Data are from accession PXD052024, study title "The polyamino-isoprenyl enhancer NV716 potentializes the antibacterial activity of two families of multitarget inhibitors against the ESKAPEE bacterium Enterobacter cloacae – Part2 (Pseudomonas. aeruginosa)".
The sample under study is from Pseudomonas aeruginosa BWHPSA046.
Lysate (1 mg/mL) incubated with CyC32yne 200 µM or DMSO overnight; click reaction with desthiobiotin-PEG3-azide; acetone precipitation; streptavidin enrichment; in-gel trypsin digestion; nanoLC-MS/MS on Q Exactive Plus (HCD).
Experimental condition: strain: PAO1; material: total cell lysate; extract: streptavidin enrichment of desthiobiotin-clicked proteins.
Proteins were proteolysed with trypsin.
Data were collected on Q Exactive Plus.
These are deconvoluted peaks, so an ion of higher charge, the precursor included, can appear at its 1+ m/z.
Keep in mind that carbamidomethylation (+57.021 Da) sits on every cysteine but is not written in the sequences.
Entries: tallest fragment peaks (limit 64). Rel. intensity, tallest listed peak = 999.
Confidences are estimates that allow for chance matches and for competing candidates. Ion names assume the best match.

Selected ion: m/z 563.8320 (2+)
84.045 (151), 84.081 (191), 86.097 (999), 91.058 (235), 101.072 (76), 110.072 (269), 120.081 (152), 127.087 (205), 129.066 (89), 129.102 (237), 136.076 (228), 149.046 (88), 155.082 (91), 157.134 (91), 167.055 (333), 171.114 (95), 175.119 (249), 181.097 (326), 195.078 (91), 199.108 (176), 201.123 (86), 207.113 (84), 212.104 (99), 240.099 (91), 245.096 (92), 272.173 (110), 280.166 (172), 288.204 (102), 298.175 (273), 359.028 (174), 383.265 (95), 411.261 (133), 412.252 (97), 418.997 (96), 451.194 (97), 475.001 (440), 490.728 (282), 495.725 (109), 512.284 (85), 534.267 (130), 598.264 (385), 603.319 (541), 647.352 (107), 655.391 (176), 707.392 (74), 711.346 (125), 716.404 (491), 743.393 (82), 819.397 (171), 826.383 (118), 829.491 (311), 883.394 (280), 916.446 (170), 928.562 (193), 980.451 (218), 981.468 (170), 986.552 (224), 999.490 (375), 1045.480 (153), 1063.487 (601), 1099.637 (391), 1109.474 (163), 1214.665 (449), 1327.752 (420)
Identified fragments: {"84.045": "Imm-Q-NH3", "86.097": "Imm-L/I", "101.072": "Imm-Q", "171.114": "a2", "175.119": "y1", "181.097": "b2-H2O", "199.108": "b2", "280.166": "b3-H2O", "298.175": "b3", "383.265": "a4", "411.261": "b4", "603.319": "y6", "716.404": "y7", "829.491": "y8", "928.562": "y9"}
Sequences that fit:
1. PTVLIGVSGQR	99%
Modifications: none
Chemical formula: C49H87N15O15
Matched intensity: 31%
Taxon: Pseudomonas aeruginosa
Stretches of unproven order: P1-T2, G6-Q10